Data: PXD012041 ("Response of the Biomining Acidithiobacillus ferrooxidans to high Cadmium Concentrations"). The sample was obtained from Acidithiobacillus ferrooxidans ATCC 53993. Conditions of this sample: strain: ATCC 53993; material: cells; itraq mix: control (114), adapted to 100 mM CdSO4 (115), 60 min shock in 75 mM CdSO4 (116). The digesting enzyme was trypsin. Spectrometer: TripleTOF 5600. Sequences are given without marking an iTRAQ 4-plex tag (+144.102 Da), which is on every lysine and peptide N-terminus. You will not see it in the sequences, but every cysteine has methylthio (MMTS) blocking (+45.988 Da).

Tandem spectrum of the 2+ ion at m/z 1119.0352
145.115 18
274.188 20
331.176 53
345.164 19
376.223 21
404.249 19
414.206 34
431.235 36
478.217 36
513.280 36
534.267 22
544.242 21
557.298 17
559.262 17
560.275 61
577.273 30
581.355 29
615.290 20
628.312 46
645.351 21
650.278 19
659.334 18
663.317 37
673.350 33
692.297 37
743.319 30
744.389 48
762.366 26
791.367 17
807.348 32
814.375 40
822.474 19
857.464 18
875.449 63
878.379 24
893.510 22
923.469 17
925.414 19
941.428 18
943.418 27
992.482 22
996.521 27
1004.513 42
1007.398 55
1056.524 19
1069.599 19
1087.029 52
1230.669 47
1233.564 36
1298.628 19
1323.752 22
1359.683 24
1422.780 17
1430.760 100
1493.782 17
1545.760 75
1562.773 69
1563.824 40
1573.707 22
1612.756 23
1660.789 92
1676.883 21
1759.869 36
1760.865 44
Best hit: ADM[+15.9949]VDDAELLELVEMEVR [very high, 99%]
Precursor mass error: -7.4 ppm | Explained intensity: 47% | Bond coverage: 13 of 17 | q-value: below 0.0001 | Source protein: Elongation factor Tu (tuf, A0A179BLI9) | Taxon: Acidithiobacillus ferrooxidans | Observed mass: 2236.056 Da
Ions assigned: 274.188 [y2]; 331.176 [b2]; 414.206 [b3-64]; 478.217 [b3]; 513.280 [b4-64]; 534.267 [y4]; 559.262 [b4-18]; 577.273 [b4]; 663.317 [y5]; 692.297 [b5]; 762.366 [y6]; 857.464 [y7-18]; 875.449 [y7]; 878.379 [b7]; 1004.513 [y8]; 1007.398 [b8]; 1230.669 [y10]; 1233.564 [b10]; 1430.760 [y12]; 1545.760 [y13]; 1660.789 [y14]; 1759.869 [y15]; 1760.865 [y15+i]